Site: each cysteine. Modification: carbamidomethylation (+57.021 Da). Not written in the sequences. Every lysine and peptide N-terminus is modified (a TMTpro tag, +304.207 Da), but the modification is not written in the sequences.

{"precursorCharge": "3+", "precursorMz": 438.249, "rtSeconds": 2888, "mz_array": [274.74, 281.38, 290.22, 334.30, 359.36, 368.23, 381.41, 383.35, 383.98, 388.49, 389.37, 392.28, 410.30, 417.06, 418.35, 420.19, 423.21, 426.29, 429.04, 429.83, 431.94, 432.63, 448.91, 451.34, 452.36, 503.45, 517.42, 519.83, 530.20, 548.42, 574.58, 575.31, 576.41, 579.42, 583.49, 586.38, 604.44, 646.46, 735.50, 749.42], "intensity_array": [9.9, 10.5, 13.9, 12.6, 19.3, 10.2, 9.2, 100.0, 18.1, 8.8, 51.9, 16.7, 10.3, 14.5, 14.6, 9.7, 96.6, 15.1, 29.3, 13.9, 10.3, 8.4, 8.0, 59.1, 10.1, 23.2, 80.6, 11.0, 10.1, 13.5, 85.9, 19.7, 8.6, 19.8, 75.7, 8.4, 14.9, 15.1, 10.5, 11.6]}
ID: LVEHLHNF 99%
Chemical formula: C55[13C]7H94N14[15N]2O15; Monoisotopic mass: 1311.7260 Da; Matched intensity: 36%; Cleavages seen: 5 of 7; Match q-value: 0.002; Neutral mass: 1311.725 Da; Specificity: one end was not made by the enzyme; Stretches of unproven order: V2-E3, H6-N7
Fragment assignments: 334.30 (y5++), 383.35 (b7+++ or b4-H2O++), 392.28 (b4++), 417.06 (y3), 418.35 (b1), 432.63 (precursor-H2O+++), 517.42 (b2 or b6++), 530.20 (y4), 574.58 (b7++), 646.46 (b3)

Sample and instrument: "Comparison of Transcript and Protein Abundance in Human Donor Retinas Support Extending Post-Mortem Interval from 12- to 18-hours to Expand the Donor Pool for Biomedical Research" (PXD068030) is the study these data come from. Biological source: Homo sapiens. Recorded for this sample: material: retina (macular punch inferior to fovea); mixed in multiplex: post-mortem interval 12 h and 18 h, 7 donors; fraction: high pH fraction 27% acetonitrile. The proteins underwent trypsin digestion. MS/MS on Orbitrap Eclipse, fragmentation by CID. Fragment tolerance: 0.5 m/z.